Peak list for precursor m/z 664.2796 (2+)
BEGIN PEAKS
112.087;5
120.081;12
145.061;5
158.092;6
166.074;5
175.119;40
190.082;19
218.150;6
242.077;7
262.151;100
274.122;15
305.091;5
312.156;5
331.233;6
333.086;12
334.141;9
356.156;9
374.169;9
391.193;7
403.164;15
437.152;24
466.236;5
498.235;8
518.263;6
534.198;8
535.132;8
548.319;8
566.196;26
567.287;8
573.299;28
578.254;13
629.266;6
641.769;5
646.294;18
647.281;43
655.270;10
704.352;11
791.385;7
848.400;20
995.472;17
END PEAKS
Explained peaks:
- R-NH3 immonium, 112.087
- F immonium, 120.081
- a1, 145.061
- y1-NH3, 158.092
- y1, 175.119
- a2, 305.091
- b2, 333.086
- y3, 466.236
- y8++, 498.235
- y4, 567.287
- y9++, 578.254
- prec-H2O++, 655.270
- y5, 704.352
- y6, 791.385
- y7, 848.400
- y8, 995.472
Potential peptides:
1. (cam)-DC(cam)FGSHTYQR - 75%
2. D(cam)C(cam)FGSHTYQR - 10%
The fragments leave the site open.

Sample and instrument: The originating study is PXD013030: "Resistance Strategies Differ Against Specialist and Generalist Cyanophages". Sample details: organism: Synechococcus; treatment: cyanophage infection. Proteins were cut into peptides with trypsin. MS instrument: Q Exactive | fragmentation: HCD.